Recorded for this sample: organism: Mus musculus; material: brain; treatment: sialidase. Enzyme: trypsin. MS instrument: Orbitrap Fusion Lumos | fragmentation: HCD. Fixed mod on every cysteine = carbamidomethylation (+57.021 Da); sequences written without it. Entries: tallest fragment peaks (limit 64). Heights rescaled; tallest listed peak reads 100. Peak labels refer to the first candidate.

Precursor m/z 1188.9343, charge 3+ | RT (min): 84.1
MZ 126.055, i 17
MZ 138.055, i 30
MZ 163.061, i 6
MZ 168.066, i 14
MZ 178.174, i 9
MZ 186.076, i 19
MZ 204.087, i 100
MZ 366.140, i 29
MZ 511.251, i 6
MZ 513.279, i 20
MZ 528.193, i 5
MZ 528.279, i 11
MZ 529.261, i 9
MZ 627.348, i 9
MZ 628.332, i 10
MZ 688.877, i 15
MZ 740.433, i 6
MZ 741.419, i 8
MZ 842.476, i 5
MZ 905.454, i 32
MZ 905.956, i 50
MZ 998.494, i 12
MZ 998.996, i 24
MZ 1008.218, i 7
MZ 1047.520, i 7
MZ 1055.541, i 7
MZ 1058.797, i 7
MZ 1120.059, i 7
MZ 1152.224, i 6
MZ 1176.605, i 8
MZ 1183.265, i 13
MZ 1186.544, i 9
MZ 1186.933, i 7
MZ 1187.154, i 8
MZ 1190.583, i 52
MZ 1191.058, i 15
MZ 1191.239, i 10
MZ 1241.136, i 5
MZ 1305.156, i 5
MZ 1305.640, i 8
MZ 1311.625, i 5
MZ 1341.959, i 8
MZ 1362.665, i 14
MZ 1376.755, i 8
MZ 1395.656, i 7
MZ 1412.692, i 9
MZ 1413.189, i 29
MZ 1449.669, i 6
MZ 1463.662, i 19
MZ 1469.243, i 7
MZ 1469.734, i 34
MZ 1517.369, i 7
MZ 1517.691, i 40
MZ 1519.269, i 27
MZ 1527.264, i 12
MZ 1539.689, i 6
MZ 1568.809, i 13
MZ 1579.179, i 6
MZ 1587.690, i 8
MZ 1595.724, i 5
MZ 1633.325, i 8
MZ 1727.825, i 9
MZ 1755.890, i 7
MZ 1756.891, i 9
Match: unknown
Measured neutral mass: 3563.781 Da